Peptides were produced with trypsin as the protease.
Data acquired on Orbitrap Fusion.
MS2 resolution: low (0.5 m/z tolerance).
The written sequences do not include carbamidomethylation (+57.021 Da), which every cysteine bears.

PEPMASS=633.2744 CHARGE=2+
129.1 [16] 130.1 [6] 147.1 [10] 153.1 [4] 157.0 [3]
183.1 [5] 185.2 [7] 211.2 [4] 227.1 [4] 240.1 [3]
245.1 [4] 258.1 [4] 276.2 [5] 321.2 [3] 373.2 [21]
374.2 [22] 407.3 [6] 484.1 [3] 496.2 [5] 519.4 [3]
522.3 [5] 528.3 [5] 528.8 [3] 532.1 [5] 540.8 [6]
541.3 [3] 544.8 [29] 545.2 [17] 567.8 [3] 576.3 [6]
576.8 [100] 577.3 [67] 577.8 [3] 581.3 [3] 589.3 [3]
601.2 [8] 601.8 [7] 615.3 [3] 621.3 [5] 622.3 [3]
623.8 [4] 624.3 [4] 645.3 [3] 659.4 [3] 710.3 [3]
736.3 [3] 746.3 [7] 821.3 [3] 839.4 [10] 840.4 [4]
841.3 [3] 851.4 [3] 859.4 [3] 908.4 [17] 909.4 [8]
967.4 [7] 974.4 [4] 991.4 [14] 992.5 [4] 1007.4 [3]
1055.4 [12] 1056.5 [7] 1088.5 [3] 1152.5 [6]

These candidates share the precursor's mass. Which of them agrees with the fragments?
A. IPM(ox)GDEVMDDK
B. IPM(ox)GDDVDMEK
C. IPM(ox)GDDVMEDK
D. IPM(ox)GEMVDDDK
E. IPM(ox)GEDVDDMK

IPM(ox)GDDVDMEK, choice B. How many b and y ions does each candidate match? 10 for A, 15 for B, 12 for C, 8 for D and 9 for E.

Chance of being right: 0.99
Annotation: 147.1 (y1+), 276.2 (y2+), 407.3 (y3+), 522.3 (y4+), 621.3 (y5+), 736.3 (y6+), 851.4 (y7+), 908.4 (y8+), 1055.4 (y9+), 528.3 (y9++), 1152.5 (y10+), 576.8 (y10++), 211.2 (b2+), 645.3 (b6+), 859.4 (b8+), 129.1 (y1-H2O+), 258.1 (y2-H2O+), 183.1 (a2+), 624.3 (prec-H2O++), 622.3 (y5+ 13C), 909.4 (y8+ 13C), 1056.5 (y9+ 13C)